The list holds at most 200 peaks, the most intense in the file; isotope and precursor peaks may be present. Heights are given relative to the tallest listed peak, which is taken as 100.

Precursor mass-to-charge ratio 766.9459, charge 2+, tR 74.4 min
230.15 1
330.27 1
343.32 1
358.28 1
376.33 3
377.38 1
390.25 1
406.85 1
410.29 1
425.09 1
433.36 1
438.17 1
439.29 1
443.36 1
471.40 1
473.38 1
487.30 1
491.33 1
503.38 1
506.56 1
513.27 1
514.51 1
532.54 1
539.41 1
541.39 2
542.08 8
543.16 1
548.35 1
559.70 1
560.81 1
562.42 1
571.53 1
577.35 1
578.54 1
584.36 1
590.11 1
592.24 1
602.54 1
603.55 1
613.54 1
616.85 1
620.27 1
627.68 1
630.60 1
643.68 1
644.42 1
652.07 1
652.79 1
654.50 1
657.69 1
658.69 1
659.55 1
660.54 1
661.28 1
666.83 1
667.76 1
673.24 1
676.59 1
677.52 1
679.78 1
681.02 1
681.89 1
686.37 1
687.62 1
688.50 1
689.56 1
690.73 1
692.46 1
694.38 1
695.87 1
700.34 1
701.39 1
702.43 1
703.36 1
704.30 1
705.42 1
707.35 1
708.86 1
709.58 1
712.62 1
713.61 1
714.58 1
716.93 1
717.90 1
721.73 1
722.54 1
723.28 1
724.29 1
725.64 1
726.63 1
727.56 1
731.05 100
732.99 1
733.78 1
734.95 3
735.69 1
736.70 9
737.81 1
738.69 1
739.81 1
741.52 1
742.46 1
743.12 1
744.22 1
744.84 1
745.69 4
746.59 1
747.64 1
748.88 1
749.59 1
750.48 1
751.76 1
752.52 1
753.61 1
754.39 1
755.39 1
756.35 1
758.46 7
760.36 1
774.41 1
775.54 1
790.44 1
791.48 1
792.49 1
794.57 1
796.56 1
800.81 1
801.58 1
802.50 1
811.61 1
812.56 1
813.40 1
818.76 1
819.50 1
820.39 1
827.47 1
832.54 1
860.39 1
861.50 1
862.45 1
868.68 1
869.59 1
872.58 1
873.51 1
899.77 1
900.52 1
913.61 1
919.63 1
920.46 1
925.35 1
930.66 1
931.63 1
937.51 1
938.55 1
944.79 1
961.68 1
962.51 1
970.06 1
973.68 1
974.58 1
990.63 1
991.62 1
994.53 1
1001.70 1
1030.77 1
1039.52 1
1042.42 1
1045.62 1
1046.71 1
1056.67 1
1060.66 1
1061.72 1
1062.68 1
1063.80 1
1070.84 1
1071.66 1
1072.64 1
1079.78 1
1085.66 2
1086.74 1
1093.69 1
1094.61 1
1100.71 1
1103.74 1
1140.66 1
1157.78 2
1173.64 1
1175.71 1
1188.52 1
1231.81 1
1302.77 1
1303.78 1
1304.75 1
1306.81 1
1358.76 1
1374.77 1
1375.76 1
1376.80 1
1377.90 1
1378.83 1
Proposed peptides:
1) (tmt)-C(cam)VLVGDGAVGK(tmt): 0.60
2) (tmt)-LQADLNC(cam)LK(tmt): 0.05
3) another sequence or form: 0.35
More than one sequence is compatible with the scan.
Assignments, taking the likeliest candidate: 376.33 -> y1, 377.38 -> y1 isotope

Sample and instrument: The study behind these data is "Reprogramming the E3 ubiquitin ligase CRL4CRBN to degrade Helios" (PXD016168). The analysed material came from Homo sapiens. Experimental condition: run type: fraction series; strain: Jurkat; material: cells; health: T-cell acute lymphoblastic leukemia cell line; time: 4 hours; tmt channels: vehicle (DMSO) x3, ALV1 1 µM, ALV2 1 µM; fraction: 17. Protein digestion was performed with trypsin. Precursors were fragmented using CID; instrument: Orbitrap Fusion Lumos. Fragment masses are of low resolution, good to about 0.5 m/z.